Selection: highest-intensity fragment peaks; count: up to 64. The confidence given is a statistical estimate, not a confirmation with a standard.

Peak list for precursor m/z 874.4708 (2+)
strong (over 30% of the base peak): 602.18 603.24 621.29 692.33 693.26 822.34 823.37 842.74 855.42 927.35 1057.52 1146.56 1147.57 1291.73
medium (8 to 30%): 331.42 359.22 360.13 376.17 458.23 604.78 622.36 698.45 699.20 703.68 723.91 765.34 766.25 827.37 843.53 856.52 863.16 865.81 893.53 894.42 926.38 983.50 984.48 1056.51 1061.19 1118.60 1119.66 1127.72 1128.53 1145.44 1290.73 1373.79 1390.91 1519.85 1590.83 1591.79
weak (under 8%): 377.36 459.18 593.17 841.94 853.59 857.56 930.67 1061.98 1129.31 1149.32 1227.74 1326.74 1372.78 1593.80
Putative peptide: (tmt)-EVYAYAGYPEK(tmt)
Posterior probability: 99%
Modifications: a TMT 6/10/11-plex tag on the N-terminus and a TMT 6/10/11-plex tag on K11 | Mass error: +2.1 ppm | Backbone bonds with an ion: 9 of 10 | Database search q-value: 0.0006 | Termini: one end was not made by the enzyme
Assignments:
mz,ion
602.18,y3
1146.56,b8
692.33,b4
822.34,y5
603.24,y3 isotope
855.42,b5
621.29,b3
893.53,y6
458.23,b2
1056.51,y7
376.17,y1
926.38,b6
983.50,b7
359.22,b1
1128.53,b8-H2O
894.42,y6 isotope
765.34,y4
856.52,b5 isotope
1127.72,y8
1290.73,y9
622.36,b3 isotope
827.37,a5
459.18,b2 isotope
593.17,a3
377.36,y1 isotope

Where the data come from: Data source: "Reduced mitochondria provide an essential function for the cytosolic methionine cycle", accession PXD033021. The material is from Paratrimastix pyriformis. Sample details: material: cells; tmt channels: differential centrifugation subcellular fractions (LOPIT). Protein cleavage by trypsin. Note that the data were acquired on Orbitrap Fusion with CID fragmentation. Fragment tolerance: 0.5 m/z.